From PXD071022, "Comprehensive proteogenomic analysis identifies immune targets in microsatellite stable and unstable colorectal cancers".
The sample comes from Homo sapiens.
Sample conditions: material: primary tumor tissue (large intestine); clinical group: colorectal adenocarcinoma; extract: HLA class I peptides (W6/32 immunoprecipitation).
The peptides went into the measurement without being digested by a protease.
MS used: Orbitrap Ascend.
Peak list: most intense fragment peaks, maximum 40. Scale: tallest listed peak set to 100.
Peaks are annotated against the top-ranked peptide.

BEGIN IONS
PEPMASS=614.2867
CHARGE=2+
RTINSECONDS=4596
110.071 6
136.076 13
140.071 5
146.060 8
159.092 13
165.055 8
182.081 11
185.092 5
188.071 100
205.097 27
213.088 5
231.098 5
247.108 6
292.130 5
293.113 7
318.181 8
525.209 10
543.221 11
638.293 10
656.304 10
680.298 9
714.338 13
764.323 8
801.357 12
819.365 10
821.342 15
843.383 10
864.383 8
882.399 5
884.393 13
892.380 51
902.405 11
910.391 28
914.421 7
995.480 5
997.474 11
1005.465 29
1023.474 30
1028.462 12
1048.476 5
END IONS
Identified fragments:
y(1) 205.097
y(2) 318.181
y(8) 884.393
y(9) 997.474
b(2) 231.098
b(9) 910.391
b(10) 1023.474
b(2)-H2O 213.088
b(7)-H2O 764.323
b(8)-H2O 821.342
b(9)-H2O 892.380
b(10)-H2O 1005.465
a(9) 882.399
a(10) 995.480
H immonium 110.071
W immonium 159.092
Candidate peptides:
1) ETIDAHDGALW (90%)
Chemical formula: C54H78N14O19
Calculated mass: 1226.5568 Da
Precursor mass error: +1.7 ppm
Share of listed intensity explained: 46%
Cleavages seen: 4 of 10
Protein's organism: Homo sapiens
Neutral mass: 1226.559 Da
Stretches of unproven order: E1-T2, D4-A9
Probably mixed in: EEFHIYTQY/2 at m/z 615.28, with y(1) 182.081, b(4) 543.221, b(5) 656.304, b(6) 819.365, b(8) 1048.476